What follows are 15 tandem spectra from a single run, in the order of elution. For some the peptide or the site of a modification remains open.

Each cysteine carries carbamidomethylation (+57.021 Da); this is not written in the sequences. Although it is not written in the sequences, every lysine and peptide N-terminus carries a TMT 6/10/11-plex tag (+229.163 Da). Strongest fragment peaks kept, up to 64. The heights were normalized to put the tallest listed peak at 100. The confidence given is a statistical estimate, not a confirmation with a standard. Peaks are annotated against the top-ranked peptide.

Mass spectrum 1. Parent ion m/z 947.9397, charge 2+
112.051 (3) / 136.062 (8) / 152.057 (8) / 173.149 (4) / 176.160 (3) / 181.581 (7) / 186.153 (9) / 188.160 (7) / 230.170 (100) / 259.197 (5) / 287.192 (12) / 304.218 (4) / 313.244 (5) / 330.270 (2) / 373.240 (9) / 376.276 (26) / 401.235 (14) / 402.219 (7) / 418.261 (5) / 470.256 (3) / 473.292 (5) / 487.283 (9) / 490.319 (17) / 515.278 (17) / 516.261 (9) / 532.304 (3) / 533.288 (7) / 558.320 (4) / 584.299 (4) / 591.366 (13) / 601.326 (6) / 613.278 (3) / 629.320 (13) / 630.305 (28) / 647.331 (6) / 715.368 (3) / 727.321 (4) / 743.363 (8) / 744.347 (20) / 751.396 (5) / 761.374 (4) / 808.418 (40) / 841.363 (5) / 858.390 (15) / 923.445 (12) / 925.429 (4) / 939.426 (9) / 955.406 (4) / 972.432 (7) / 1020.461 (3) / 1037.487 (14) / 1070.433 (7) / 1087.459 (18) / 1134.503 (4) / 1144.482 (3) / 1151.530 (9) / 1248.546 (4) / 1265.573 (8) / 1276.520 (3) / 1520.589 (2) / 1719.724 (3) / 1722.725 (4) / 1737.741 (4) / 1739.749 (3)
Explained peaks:
230.17,tag ion
808.42,y5
630.31,b4
376.28,y1
744.35,b5
1087.46,b8
515.28,b3
490.32,y2
858.39,b6
401.24,b2
1037.49,y7
591.37,y3
287.19,b1
923.45,y6
1151.53,y8
939.43,precursor-17^2
487.28,a3
373.24,a2
1265.57,y9
1070.43,b8-17
972.43,b7
751.40,y4
259.20,a1
473.29,y2-17
841.36,b6-17
727.32,b5-17
1248.55,y9-17
1134.50,y8-17
955.41,b7-17
1020.46,y7-17
613.28,b4-17
1144.48,b9
Suggested sequence: GNNN[+0.9840]NNNDGCTNK 65%; alternatively GN[+0.9840]NNNNNDGCTNK 20%; alternatively GNN[+0.9840]NNNNDGCTNK 15%
The fragments leave the site open.

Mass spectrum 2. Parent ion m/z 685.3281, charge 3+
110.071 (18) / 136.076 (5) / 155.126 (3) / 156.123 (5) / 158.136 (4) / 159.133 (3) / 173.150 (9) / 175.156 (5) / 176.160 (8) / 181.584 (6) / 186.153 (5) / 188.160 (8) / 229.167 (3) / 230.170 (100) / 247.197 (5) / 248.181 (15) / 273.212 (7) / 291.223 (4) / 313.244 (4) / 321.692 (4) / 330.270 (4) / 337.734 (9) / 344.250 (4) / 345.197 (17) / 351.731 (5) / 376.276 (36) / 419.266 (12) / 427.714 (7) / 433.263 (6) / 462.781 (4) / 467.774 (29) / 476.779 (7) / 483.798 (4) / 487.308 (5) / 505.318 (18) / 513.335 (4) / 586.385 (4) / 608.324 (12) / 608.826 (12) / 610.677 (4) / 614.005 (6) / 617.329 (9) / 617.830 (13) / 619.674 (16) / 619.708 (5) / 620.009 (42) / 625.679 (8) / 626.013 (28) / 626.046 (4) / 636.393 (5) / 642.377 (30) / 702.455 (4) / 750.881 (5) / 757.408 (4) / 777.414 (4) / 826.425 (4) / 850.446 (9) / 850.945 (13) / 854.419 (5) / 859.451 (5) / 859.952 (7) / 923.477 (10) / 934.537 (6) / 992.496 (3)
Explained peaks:
230.17,tag ion
376.28,y1
642.38,y3
467.77,b4-98^2
505.32,y2
110.07,H immonium
345.20,b1
923.48,y6-98
433.26,b3^2
934.54,b4-98
351.73,b2^2
487.31,y2-18
136.08,Y immonium
826.43,y5-98
321.69,y3^2
757.41,y4
702.46,b2
Suggested sequence: DKYS[+79.9663]PS[+79.9663]DHEK isolated at M+1 70%

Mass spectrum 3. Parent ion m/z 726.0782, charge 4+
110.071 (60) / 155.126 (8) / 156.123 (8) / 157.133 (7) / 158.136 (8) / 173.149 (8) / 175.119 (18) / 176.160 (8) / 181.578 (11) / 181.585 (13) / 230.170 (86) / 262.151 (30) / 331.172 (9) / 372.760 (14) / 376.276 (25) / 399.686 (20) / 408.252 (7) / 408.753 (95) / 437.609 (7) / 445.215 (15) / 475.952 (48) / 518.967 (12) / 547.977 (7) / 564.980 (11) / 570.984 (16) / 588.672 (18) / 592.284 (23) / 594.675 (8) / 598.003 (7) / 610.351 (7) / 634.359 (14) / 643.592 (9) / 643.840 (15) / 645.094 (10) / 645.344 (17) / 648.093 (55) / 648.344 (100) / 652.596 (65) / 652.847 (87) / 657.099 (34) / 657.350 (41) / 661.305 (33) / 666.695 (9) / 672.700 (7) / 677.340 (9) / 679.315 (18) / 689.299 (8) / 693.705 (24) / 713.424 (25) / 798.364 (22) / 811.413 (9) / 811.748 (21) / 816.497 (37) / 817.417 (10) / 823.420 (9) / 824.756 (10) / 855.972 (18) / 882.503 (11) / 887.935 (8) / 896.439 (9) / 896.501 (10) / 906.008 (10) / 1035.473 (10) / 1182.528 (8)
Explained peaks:
408.75,b3^2
230.17,tag ion
110.07,H immonium
475.95,b6^3
816.50,b3
262.15,y2
713.42,b6^2
592.28,y5-98
679.32,y6-98
175.12,y1
445.22,y4-98
518.97,b7^3
331.17,y3-98
437.61,b5^3
610.35,int. DHK
Suggested sequence: KNDHKDES[+79.9663]S[+79.9663]VHSFNS[+79.9663]SR 40%; alternatively KNDHKDESS[+79.9663]VHS[+79.9663]FNS[+79.9663]SR 35%; alternatively KNDHKDES[+79.9663]SVHS[+79.9663]FNS[+79.9663]SR 15%
The fragments leave the site open.

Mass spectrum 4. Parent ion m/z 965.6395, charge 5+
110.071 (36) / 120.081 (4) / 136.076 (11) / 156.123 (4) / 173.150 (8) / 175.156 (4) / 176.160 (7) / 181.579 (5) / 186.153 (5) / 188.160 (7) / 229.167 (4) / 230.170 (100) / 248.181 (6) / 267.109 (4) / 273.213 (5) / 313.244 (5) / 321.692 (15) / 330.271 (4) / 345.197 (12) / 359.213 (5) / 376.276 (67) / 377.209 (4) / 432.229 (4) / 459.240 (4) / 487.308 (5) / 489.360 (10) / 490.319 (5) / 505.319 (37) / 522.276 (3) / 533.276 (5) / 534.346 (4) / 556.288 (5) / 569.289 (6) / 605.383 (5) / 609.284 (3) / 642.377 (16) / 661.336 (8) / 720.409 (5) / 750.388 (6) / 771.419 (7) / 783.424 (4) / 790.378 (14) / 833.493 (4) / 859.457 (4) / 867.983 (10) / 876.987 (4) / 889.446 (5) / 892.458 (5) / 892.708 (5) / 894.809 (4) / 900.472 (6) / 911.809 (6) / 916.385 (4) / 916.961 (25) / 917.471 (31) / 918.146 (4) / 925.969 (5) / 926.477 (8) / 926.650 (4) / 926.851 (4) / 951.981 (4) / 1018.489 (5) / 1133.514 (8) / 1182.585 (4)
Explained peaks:
230.17,tag ion
376.28,y1
505.32,y2
110.07,H immonium
917.47,b12^2 iso1
916.96,b12^2
642.38,y3
321.69,y3^2
790.38,b5
345.20,b1
1133.51,b8
661.34,b4
771.42,y4
487.31,y2-18
533.28,b3
889.45,b6
1018.49,b7
859.46,b11^2
267.11,int. EH
377.21,y4-18^2
432.23,b2
Suggested sequence: DSTQEVEDNIKDS[+79.9663]IEGN[+0.9840]KDDNANIS[+79.9663]NDDEEHEK 20%; alternatively DSTQEVEDNIKDS[+79.9663]IEGNKDDN[+0.9840]ANIS[+79.9663]NDDEEHEK 20%; alternatively DSTQEVEDNIKDS[+79.9663]IEGNKDDNAN[+0.9840]IS[+79.9663]NDDEEHEK 20%; alternatively DSTQEVEDNIKDS[+79.9663]IEGNKDDNANIS[+79.9663]N[+0.9840]DDEEHEK 15%

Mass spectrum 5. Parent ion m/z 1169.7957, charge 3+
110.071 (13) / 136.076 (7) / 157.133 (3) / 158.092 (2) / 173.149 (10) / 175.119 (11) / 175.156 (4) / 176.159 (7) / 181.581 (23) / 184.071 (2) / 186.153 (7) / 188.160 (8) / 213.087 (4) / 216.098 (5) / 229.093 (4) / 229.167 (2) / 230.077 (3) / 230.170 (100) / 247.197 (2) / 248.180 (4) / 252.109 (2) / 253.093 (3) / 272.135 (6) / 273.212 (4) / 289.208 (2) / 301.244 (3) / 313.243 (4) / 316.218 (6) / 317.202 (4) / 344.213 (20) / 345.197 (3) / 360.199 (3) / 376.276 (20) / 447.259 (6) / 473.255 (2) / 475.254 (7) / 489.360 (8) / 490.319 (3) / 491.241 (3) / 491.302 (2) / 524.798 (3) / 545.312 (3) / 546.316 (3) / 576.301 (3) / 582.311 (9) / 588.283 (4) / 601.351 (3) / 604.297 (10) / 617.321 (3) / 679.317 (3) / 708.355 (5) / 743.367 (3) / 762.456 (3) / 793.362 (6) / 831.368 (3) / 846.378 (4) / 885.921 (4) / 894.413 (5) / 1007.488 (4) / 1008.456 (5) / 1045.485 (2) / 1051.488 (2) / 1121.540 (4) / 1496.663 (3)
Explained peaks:
230.17,tag ion
344.21,b1
175.12,y1
604.30,b3
582.31,b6^2
475.25,b2
793.36,y7
272.14,y2-17
447.26,a2
316.22,a1
1008.46,y9
894.41,y8
1121.54,y10
360.20,y3
491.24,y4
524.80,b5^2
576.30,a3
679.32,y6
158.09,y1-17
Suggested sequence: NMESKDS[+79.9663]SNS[+79.9663]M[+15.9949]S[+79.9663]NMEINTNSTMANR 20%; alternatively NMESKDSS[+79.9663]NS[+79.9663]M[+15.9949]S[+79.9663]NMEINTNSTMANR 20%; alternatively NMESKDS[+79.9663]S[+79.9663]NSM[+15.9949]S[+79.9663]NMEINTNSTMANR 20%; alternatively NMESKDS[+79.9663]S[+79.9663]NS[+79.9663]MSNM[+15.9949]EINTNSTMANR 15%
The fragments leave the site open.

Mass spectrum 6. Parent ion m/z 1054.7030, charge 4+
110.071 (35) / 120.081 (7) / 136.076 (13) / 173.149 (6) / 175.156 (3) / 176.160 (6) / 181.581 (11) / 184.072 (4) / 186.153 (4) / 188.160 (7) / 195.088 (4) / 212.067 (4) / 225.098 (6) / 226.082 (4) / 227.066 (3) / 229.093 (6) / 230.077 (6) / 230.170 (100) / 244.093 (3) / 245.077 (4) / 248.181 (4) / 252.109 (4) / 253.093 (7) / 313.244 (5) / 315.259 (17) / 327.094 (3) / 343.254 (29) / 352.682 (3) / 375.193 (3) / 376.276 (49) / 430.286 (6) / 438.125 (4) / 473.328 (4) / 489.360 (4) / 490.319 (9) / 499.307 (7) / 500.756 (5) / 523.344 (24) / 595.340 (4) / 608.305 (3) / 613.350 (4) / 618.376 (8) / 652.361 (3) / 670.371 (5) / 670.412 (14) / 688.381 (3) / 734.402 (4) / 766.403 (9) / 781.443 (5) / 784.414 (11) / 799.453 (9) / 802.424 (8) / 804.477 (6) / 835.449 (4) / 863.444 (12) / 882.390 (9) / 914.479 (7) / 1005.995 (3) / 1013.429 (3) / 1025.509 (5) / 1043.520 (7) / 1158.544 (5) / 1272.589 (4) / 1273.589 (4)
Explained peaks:
230.17,tag ion
376.28,y1
110.07,H immonium
343.25,b1
523.34,y2
315.26,a1
670.41,y3
136.08,Y immonium
784.41,b6-98
799.45,y4
882.39,b6
499.31,b3-98
1043.52,y6
914.48,y5
253.09,int. DH
120.08,F immonium
430.29,b2
225.10,int. HS
229.09,int. NN
230.08,int. DN
1158.54,y7
1025.51,y6-18
670.37,b5-98
781.44,y4-18
613.35,b4-98
245.08,int. DE
1273.59,y8 iso1
1272.59,y8
195.09,int. GH
252.11,int. HN
244.09,int. QD
227.07,int. DE-18
1013.43,b7
Suggested sequence: ISS[+79.9663]NGNMQDNNQLYDHSEGHNNYNDEDEFFK isolated at M+2 75%; alternatively ISS[+79.9663]NGNMQDNNQLYDHSEGHNNYN[+0.9840]DEDEFFK isolated at M+1 5%
Deamidation and a 13C precursor both add about 1 Da.

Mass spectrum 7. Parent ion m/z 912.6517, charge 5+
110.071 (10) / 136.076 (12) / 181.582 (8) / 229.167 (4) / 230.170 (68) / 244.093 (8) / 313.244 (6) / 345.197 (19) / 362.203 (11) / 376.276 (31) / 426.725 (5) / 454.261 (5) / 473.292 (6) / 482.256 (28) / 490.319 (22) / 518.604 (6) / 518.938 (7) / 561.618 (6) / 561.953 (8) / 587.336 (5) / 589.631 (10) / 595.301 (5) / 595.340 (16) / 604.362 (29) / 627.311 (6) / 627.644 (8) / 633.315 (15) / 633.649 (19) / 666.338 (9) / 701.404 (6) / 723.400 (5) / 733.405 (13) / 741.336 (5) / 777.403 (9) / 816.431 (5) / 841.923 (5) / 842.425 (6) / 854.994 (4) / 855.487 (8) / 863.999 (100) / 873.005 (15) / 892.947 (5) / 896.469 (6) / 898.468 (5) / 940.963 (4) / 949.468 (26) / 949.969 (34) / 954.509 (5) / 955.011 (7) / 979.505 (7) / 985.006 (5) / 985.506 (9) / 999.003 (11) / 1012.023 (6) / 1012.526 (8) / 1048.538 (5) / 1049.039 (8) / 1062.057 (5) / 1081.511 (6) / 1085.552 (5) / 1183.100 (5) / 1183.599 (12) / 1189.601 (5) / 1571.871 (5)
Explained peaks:
230.17,tag ion
949.97,b12^2 iso1
376.28,y1
604.36,y3
482.26,b2
949.47,b12^2
490.32,y2
345.20,b1
633.65,b12^3 iso1
595.34,b3
633.32,b12^3
733.41,y4
136.08,Y immonium
1183.60,y16-98^2 iso1
362.20,b4^2
999.00,b13^2
110.07,H immonium
777.40,b9^2
666.34,b13^3
561.95,b10^3 iso1
1012.53,y13-98^2 iso1
244.09,int. EN
1049.04,b14^2 iso1
955.01,y12-98^2 iso1
979.51,y6-98
518.94,b9^3 iso1
842.43,b10^2 iso1
561.62,b10^3
1081.51,b7
518.60,b9^3
701.40,int. DLKD
896.47,y5
473.29,y2-17
1012.02,y13-98^2
587.34,y3-17
1048.54,b14^2
723.40,b4
954.51,y12-98^2
841.92,b10^2
595.30,b11^3
454.26,a2
1183.10,y16-98^2
426.73,b5^2
940.96,b12-17^2
Suggested sequence: DHIQENDKDETNVVNEVDLKDDEVT[+79.9663]YENNK isolated at M+1 98%

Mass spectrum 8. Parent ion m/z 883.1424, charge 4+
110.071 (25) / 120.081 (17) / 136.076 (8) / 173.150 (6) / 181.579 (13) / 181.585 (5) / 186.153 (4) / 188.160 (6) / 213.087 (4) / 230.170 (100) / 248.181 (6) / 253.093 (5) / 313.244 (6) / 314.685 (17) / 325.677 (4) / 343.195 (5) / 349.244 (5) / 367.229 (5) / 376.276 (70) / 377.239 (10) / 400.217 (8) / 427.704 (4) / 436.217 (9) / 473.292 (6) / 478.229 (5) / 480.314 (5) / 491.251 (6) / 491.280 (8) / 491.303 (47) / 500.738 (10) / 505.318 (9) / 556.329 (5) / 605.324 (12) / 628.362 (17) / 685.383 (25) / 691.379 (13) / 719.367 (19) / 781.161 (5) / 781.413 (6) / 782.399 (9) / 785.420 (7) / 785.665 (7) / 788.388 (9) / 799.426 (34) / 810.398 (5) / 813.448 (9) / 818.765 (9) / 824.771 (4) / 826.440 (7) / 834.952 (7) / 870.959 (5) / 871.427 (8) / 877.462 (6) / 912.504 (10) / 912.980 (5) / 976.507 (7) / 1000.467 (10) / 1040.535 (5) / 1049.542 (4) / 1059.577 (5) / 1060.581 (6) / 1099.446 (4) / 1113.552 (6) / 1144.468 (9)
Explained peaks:
230.17,tag ion
376.28,y1
491.30,y2
799.43,y5
110.07,H immonium
685.38,y4
719.37,b4
628.36,y3
120.08,F immonium
314.69,y3^2
605.32,b3
377.24,b1
912.50,y6
782.40,y5-17
788.39,b5-98
491.28,b2
400.22,y5^2
473.29,y2-18
1060.58,y7 iso1
781.41,y5-18
349.24,a1
1059.58,y7
253.09,int. HD
343.20,y4^2
Suggested sequence: FNNNS[+79.9663]T[+79.9663]ELAT[+79.9663]KDT[+79.9663]QQFINGHDK 90%

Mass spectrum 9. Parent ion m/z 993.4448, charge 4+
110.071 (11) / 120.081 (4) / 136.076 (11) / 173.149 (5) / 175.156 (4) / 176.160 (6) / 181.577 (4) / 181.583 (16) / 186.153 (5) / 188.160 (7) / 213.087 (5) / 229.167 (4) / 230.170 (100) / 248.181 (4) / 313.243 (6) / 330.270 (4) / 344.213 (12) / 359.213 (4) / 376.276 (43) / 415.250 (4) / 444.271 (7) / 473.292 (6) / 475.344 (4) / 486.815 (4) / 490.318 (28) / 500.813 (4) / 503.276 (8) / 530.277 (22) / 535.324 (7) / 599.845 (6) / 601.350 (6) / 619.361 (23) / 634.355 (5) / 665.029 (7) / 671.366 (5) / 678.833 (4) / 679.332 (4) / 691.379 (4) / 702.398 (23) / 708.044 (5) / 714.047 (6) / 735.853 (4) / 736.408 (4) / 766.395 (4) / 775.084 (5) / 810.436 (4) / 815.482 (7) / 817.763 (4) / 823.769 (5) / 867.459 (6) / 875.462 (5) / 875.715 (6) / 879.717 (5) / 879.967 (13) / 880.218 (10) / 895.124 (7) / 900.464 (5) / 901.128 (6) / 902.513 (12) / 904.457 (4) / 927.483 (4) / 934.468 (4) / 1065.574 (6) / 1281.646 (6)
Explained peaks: no assignments
Suggested sequence: none found

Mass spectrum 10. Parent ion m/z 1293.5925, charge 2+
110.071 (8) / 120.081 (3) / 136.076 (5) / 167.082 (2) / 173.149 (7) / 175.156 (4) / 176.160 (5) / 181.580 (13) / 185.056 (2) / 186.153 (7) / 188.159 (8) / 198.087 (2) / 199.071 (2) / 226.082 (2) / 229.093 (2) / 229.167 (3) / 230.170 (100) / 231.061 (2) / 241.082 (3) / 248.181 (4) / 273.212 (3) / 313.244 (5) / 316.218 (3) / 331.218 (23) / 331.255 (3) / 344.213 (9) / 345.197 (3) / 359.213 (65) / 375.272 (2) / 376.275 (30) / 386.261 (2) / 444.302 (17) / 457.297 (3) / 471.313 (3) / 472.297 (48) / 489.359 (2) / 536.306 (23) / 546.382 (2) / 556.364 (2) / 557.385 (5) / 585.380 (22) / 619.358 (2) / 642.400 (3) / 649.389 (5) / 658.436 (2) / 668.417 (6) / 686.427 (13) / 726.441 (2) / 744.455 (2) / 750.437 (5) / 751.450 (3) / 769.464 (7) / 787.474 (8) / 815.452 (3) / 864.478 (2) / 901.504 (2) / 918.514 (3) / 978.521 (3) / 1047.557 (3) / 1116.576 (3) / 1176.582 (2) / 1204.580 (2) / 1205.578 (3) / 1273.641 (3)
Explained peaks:
230.17,tag ion
359.21,b1
472.30,b2
376.28,y1
331.22,a1
536.31,y2
585.38,b3
444.30,a2
686.43,b4
787.47,b5
769.46,b5-18
668.42,b4-18
557.39,a3
750.44,y4
649.39,y3
1273.64,y9-98
1047.56,b7
978.52,y6
918.51,b6
1116.58,b8-98
658.44,a4
864.48,y5
1176.58,y8-98
229.09,int. NN
Suggested sequence: EIITTMES[+79.9663]PS[+79.9663]ENNTICK isolated at M+1 99%

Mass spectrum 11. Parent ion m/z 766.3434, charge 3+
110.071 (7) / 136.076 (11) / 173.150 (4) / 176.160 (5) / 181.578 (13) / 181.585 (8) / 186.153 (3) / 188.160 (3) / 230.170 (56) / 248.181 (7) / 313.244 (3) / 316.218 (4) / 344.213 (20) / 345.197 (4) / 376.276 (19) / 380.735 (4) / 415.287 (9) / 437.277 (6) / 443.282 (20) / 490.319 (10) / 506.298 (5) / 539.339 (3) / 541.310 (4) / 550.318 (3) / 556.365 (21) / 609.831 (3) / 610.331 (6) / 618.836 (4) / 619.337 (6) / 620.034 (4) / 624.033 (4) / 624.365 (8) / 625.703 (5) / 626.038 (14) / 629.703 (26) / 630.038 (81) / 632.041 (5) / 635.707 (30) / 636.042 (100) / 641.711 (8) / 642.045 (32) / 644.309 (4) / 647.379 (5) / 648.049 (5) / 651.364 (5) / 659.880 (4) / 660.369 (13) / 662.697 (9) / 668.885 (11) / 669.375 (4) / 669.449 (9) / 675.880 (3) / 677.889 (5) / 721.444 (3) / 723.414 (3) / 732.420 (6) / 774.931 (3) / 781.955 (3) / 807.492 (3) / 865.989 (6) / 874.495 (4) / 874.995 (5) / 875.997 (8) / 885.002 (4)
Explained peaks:
230.17,tag ion
556.37,b3
344.21,b1
443.28,b2
376.28,y1
490.32,y2
669.45,b4
415.29,a2
437.28,y5^2
316.22,a1
380.74,y4^2
539.34,b3-17
Suggested sequence: NVLLS[+79.9663]S[+79.9663]SS[+79.9663]S[+79.9663]LNRNK 25%; alternatively NVLLS[+79.9663]S[+79.9663]S[+79.9663]SS[+79.9663]LNRNK 20%; alternatively NVLLS[+79.9663]S[+79.9663]S[+79.9663]S[+79.9663]SLNRNK 20%; alternatively NVLLS[+79.9663]SS[+79.9663]S[+79.9663]S[+79.9663]LNRNK 15%
The fragments leave the site open.

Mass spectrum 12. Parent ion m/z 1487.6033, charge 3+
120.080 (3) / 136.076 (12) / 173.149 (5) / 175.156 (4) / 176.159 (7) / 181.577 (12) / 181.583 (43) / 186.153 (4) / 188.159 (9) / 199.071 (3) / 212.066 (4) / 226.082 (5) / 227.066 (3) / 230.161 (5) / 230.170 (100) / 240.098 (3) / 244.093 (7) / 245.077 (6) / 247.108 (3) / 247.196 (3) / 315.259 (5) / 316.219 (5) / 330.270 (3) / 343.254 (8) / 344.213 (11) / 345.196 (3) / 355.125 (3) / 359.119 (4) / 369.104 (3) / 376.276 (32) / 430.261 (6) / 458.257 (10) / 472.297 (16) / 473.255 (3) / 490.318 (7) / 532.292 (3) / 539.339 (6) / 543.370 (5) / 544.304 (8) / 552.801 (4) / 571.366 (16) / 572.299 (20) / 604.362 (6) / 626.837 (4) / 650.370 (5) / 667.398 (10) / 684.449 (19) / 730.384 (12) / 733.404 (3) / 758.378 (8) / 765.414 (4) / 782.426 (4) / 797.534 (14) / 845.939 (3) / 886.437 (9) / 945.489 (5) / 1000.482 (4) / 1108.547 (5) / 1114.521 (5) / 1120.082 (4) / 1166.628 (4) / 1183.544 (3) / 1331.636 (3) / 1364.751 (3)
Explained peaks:
230.17,tag ion
376.28,y1
572.30,b3
730.38,a4
136.08,Y immonium
344.21,b1
458.26,b2
886.44,b5
758.38,b4
544.30,a3
490.32,y2
604.36,y3
430.26,a2
316.22,a1
1114.52,b7
1000.48,b6
552.80,y7^2
733.40,y4
120.08,F immonium
845.94,y11^2
1183.54,b8-98
1364.75,y9
Suggested sequence: NNNWQNNS[+79.9663]FQNNS[+79.9663]S[+79.9663]ES[+79.9663]NNQYYIFTNRENNK 20%; alternatively NNNWQNNS[+79.9663]FQNNS[+79.9663]S[+79.9663]ESNNQYY[+79.9663]IFTNRENNK 5%; alternatively NNNWQNNS[+79.9663]FQNNS[+79.9663]SES[+79.9663]NNQYY[+79.9663]IFTNRENNK 5%; alternatively NNNWQNNS[+79.9663]FQNNSS[+79.9663]ES[+79.9663]NNQYY[+79.9663]IFTNRENNK 5%
The fragments leave the site open.

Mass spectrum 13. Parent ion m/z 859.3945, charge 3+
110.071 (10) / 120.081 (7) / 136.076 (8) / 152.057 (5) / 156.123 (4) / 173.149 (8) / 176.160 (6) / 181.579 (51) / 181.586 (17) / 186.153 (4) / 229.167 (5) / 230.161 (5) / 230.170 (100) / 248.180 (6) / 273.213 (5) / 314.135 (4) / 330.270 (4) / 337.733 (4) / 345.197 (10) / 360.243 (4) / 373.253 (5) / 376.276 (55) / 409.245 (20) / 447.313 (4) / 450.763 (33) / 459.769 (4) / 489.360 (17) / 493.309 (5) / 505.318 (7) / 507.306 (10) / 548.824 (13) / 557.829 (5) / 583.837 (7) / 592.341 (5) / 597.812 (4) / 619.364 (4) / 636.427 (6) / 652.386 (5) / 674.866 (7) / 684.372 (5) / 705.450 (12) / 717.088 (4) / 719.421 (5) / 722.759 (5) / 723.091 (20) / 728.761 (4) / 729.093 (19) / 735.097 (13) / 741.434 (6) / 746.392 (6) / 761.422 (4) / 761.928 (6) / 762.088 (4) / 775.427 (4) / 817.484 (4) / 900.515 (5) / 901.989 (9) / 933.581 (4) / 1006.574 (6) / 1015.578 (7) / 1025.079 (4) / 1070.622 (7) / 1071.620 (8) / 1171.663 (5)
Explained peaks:
230.17,tag ion
376.28,y1
450.76,b4-98^2
409.25,b3^2
489.36,y2
705.45,y4-98
345.20,b1
507.31,b5-98^2
120.08,F immonium
636.43,y3
900.52,b4-98
557.83,b6-98^2
597.81,b6-18^2
817.48,b3
Suggested sequence: DKDT[+79.9663]ITS[+79.9663]S[+79.9663]NIS[+79.9663]FLK 35%; alternatively DKDT[+79.9663]IT[+79.9663]SS[+79.9663]NIS[+79.9663]FLK 30%; alternatively DKDT[+79.9663]IT[+79.9663]S[+79.9663]SNIS[+79.9663]FLK 30%
The fragments leave the site open.

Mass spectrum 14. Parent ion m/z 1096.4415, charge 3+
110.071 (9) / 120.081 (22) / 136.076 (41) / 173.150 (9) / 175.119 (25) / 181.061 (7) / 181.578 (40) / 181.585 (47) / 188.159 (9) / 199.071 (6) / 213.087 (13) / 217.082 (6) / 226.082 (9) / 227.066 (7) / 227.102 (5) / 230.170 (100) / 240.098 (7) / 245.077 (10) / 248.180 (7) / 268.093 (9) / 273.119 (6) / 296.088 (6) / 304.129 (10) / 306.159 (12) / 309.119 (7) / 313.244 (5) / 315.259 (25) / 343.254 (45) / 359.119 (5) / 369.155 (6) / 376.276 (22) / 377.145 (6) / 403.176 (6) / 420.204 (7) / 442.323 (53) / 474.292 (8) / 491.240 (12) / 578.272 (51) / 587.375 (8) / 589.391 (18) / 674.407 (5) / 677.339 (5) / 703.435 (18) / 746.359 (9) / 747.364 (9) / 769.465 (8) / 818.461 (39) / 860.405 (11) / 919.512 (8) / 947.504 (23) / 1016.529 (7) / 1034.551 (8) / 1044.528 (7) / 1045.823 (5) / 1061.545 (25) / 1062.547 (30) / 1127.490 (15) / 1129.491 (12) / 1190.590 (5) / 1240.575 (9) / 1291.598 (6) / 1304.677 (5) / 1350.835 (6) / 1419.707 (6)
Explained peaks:
230.17,tag ion
442.32,b2
578.27,y5
343.25,b1
136.08,Y immonium
818.46,b5
1062.55,b7 iso1
315.26,a1
1061.55,b7
175.12,y1
947.50,b6
120.08,F immonium
703.44,b4
589.39,b3
491.24,y4
306.16,y2
860.41,y8-98
245.08,int. DE
746.36,y7-98
919.51,a6
227.07,int. DE-18
1044.53,b7-17
420.20,y3
403.18,y3-17
217.08,int. DE-28
273.12,int. SAN
377.15,int. FND
677.34,y6
359.12,int. NDE
Suggested sequence: IVFNDENIEDGDYLS[+79.9663]S[+79.9663]ENS[+79.9663]VSANMR 45%; alternatively IVFNDENIEDGDY[+79.9663]LSS[+79.9663]ENS[+79.9663]VSANMR 30%; alternatively IVFNDENIEDGDY[+79.9663]LS[+79.9663]SENS[+79.9663]VSANMR 25%
The fragments leave the site open.

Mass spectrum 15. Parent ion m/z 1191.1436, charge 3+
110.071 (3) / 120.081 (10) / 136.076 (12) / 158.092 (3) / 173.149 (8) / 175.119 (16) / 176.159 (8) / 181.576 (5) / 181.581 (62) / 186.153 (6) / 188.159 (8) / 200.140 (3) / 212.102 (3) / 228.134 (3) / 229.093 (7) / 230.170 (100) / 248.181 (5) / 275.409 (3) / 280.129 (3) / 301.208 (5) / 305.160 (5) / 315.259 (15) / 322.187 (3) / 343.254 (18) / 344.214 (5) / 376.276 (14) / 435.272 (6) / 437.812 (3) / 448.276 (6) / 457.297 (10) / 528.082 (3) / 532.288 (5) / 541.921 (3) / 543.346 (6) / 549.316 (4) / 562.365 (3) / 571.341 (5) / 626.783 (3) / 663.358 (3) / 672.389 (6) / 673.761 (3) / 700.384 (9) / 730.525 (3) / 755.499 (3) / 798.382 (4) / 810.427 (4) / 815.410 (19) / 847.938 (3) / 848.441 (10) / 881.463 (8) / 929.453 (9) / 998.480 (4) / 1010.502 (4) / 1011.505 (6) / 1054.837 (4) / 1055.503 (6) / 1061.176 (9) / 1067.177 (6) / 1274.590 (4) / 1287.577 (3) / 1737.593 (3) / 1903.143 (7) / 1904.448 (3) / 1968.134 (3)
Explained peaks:
230.17,tag ion
815.41,b5
343.25,b1
175.12,y1
315.26,a1
136.08,Y immonium
120.08,F immonium
457.30,b2
700.38,b4
929.45,b6
881.46,y7
672.39,a4
1055.50,b8-98
543.35,a3
435.27,y3
532.29,y4-17
571.34,b3
305.16,y2-17
798.38,b5-17
810.43,y6
998.48,b7-98
1010.50,y8
549.32,y4
847.94,y12-98^2
322.19,y2
663.36,y5
158.09,y1-17
Suggested sequence: INNEDNS[+79.9663]GYS[+79.9663]T[+79.9663]DES[+79.9663]EKEAFNNLFR 35%; alternatively INNEDNS[+79.9663]GY[+79.9663]S[+79.9663]TDES[+79.9663]EKEAFNNLFR 35%; alternatively INNEDNS[+79.9663]GY[+79.9663]ST[+79.9663]DES[+79.9663]EKEAFNNLFR 20%; alternatively INNEDNSGY[+79.9663]S[+79.9663]T[+79.9663]DES[+79.9663]EKEAFNNLFR 5%
The fragments leave the site open.

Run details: Species of origin: Plasmodium falciparum 3D7. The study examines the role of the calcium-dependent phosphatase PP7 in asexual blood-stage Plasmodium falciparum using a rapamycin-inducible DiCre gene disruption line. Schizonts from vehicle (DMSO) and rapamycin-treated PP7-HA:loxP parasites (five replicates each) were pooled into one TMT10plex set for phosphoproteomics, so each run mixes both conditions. The sample: strain: 3D7 DiCre PP7-HA:loxP; material: schizonts (saponin-lysed parasite pellet); medium: RPMI 1640 with Albumax II in human erythrocytes; extract: SMOAC phosphopeptide enrichment, basic reversed-phase fractionation; tmt channels: vehicle (DMSO) vs rapamycin-induced PP7 disruption, 5 each; fraction: fraction 4. Digestion of the proteins employed trypsin. For these measurements the instrument was Orbitrap Eclipse and fragmentation was done by HCD.